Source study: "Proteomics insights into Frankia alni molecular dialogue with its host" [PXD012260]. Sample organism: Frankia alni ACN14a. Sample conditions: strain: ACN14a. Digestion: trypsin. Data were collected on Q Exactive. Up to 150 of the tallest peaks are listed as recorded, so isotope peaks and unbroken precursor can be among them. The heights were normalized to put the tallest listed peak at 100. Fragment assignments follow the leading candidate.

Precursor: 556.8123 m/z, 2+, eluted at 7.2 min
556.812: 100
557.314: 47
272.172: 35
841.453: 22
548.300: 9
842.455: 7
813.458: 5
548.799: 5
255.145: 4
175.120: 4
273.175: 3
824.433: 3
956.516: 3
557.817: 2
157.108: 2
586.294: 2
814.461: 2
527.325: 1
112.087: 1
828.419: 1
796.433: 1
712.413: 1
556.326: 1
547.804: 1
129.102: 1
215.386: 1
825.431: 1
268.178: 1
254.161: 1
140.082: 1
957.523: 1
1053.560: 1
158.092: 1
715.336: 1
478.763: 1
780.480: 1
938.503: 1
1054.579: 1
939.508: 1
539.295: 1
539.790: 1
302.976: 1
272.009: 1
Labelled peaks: 175.120 y1 +R | 272.172 y2 +P | 586.294 y6 | 715.336 y7 +E | 828.419 y8 +L | 956.516 y9 +K | 478.763 y9 2+ | 527.325 b4 | 712.413 b7 +AGG | 841.453 b8 +E | 938.503 b9 +P | 157.108 y1-H2O | 158.092 y1-NH3 | 254.161 y2-H2O | 255.145 y2-NH3 | 268.178 b2-NH3 | 824.433 b8-NH3 | 813.458 a8 | 547.804 prec-H2O 2+ | 548.300 prec-NH3 2+ | 556.812 prec 2+ | 112.087 imm R-NH3 | 273.175 y2 13C | 548.799 prec-NH3 2+ 13C | 557.314 prec 2+ 13C | 557.817 prec 2+ 13C2 | 814.461 a8 13C | 825.431 b8-NH3 13C | 842.455 b8 13C | 939.508 b9 13C | 957.523 y9 13C
Best match: RKLEAGGEPR, probability 99%
Modified residues: none; Molecular formula: C46H81N17O15; Monoisotopic mass: 1111.6098 Da; Error: +0.2 ppm; Backbone bonds with an ion: 7 of 9; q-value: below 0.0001; Source protein: Transcriptional regulatory protein (FRAAL1850, Q0RPN0); Measured neutral mass: 1111.610 Da